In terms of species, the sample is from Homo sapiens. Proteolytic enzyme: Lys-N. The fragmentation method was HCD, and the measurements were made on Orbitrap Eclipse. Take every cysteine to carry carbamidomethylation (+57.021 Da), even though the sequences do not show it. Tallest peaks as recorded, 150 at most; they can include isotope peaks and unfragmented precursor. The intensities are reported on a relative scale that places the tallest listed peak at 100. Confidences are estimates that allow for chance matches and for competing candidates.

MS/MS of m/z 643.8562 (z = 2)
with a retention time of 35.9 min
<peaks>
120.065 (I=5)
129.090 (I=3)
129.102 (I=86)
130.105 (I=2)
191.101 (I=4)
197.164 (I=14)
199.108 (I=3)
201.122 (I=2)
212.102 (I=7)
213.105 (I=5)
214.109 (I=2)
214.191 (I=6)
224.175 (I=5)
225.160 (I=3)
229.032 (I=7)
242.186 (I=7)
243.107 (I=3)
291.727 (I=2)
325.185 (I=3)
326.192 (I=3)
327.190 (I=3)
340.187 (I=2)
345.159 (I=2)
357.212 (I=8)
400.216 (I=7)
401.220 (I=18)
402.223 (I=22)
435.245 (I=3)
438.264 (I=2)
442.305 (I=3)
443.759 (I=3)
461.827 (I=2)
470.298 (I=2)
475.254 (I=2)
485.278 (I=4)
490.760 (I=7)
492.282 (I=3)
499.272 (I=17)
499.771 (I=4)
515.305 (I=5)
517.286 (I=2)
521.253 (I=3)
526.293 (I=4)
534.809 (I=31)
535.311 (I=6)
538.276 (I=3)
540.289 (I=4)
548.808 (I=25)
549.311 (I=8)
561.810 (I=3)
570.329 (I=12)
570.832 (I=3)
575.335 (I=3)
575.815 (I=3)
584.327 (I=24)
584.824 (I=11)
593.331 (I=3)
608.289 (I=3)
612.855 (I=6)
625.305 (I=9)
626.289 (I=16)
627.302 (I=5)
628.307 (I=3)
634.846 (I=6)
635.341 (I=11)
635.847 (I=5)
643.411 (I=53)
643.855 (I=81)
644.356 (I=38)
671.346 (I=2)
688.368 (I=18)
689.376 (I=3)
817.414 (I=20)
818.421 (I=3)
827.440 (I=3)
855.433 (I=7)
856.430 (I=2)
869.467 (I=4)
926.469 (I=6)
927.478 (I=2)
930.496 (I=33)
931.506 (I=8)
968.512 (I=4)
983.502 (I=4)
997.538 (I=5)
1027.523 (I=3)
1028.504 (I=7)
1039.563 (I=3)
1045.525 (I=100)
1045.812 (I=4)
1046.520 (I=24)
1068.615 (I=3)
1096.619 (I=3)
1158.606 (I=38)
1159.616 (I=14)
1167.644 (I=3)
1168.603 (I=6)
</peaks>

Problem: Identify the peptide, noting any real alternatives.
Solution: KIDLENRQVAT
Posterior probability: 0.99

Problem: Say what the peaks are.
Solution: 120.065 -> y1, 191.101 -> y2, 688.368 -> y6, 817.414 -> y7, 930.496 -> y8, 1045.525 -> y9, 1158.606 -> y10, 242.186 -> b2, 357.212 -> b3, 470.298 -> b4, 435.245 -> b7^2+, 997.538 -> b8, 499.272 -> b8^2+, 1096.619 -> b9, 548.808 -> b9^2+, 1167.644 -> b10, 584.327 -> b10^2+, 400.216 -> y4-H2O, 671.346 -> y6-NH3, 1027.523 -> y9-H2O, 1028.504 -> y9-NH3, 224.175 -> b2-H2O, 225.160 -> b2-NH3, 340.187 -> b3-NH3, 490.760 -> b8-NH3^2+, 540.289 -> b9-NH3^2+, 575.815 -> b10-NH3^2+, 214.191 -> a2, 1068.615 -> a9, 634.846 -> precursor-H2O^2+, 635.341 -> precursor-NH3^2+, 643.855 -> precursor^2+, 499.771 -> b8^2+ iso1, 549.311 -> b9^2+ iso1, 584.824 -> b10^2+ iso1, 635.847 -> precursor-NH3^2+ iso1, 644.356 -> precursor^2+ iso1, 689.376 -> y6 iso1, 818.421 -> y7 iso1, 931.506 -> y8 iso1, 1046.520 -> y9 iso1, 1159.616 -> y10 iso1

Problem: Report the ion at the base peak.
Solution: What appears at m/z 1045.525 is y9, namely the last 9 residues (DLENRQVAT), charge 1+.

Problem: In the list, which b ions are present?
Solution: b2, b3, b4, b7, b8, b9 and b10.

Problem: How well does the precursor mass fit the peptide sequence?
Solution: The calculated m/z is 643.8568, so the error is -0.9 ppm.